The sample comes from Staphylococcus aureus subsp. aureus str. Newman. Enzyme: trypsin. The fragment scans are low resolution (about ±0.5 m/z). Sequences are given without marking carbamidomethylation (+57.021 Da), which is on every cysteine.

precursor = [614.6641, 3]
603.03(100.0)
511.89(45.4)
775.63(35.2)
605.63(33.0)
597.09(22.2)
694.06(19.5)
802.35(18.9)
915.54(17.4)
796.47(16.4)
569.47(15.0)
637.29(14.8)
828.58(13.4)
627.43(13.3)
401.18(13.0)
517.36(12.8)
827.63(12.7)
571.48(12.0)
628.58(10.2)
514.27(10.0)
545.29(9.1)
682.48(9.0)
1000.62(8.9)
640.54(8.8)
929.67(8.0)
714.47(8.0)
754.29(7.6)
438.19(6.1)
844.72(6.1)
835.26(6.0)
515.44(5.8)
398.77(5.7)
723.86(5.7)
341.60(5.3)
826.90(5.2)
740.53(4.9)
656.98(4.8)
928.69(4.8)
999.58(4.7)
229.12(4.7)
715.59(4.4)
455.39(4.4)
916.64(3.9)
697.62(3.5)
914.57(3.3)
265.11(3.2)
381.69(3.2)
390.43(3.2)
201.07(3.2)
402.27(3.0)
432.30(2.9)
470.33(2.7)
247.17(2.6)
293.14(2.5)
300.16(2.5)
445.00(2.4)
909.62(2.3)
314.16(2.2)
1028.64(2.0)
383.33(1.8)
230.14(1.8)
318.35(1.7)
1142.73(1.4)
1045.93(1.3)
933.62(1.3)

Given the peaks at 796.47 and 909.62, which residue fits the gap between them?
The peaks are 113.15 apart, matching leucine or isoleucine (L/I) with residue mass 113.08.

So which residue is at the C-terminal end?
K = lysine.

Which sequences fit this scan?
  EYYLK[Label:13C(6)15N(2)]DIINHLNYK[Label:13C(6)15N(2)] (confidence 99%)

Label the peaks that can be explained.
y2 at 318.35; y3 at 432.30; y4 at 545.29; y5 at 682.48; y6 at 796.47; y6^2 at 398.77; y7 at 909.62; y7^2 at 455.39; y8^2 at 511.89; y10^2 at 637.29; y11^2 at 694.06; y12^2 at 775.63; y12^3 at 517.36; b2 at 293.14; b7 at 933.62; b13^2 at 844.72; y2-H2O at 300.16; b3-H2O at 438.19; b6-H2O at 802.35; b7-H2O at 915.54; b10-H2O^2 at 640.54; a2 at 265.11; y9^2 or b4 at 569.47; b7-H2O M+1 at 916.64

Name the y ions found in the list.
y2, y3, y4, y5, y6, y7, y8, y10, y11 and y12.

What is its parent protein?
Transcriptional regulator SarA (sarA, A6QES8), residues 50 to 63.

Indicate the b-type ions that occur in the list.
b2, b7 and b13.

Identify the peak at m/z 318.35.
That peak, m/z 318.35, is y2: the last 2 residues (YK), charge 1+.